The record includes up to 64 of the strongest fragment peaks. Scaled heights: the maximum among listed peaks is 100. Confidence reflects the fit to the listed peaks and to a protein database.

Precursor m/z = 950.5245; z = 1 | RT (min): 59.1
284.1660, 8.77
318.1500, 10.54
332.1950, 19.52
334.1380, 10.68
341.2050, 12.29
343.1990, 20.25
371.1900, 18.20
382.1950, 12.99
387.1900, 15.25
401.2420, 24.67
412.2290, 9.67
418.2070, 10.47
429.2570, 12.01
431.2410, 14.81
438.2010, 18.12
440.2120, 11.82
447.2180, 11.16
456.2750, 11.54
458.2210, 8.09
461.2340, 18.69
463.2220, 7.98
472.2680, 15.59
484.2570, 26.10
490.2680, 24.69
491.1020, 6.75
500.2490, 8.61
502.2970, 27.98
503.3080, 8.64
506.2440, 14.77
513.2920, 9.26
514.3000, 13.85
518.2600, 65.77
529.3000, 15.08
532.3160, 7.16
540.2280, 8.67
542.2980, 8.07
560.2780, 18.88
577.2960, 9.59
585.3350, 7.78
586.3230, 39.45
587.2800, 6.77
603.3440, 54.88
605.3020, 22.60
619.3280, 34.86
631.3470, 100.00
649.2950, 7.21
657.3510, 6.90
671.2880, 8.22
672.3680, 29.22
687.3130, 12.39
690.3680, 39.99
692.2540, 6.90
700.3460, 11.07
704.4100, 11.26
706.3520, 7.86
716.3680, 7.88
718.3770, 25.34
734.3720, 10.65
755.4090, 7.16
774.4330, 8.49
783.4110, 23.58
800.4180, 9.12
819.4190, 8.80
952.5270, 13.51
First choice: FLAEGLSTL (confidence 0.99)
Mass error: +5.4 ppm; Intensity explained: 45%; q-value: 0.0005; Neutral mass: 949.517 Da
Peaks accounted for:
332.1950  b3
371.1900  int(LAEG)
387.1900  int(EGLS)
461.2340  b4
472.2680  y5-H2O
490.2680  a5
500.2490  b5-H2O
518.2600  b5
603.3440  a6
619.3280  y6
631.3470  b6
672.3680  y7-H2O
690.3680  y7
700.3460  b7-H2O
718.3770  b7
819.4190  b8

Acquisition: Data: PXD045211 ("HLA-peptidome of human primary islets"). The origin of the sample is Homo sapiens. Islets lysed by bead beating in IGEPAL buffer; HLA-I complexes immunoprecipitated with W6/32 beads, peptides acid-eluted, 5 kDa filtered, C18 cleaned; nanoElute Aurora C18 60 min gradient on timsTOF SCP, DDA-PASEF. Recorded for this sample: material: pancreatic islets; clinical group: non-diabetic donor; treatment: none (untreated); extract: HLA class I-bound peptides (W6/32 immunoprecipitation). Digestion enzyme: none used. MS/MS acquired on timsTOF SCP.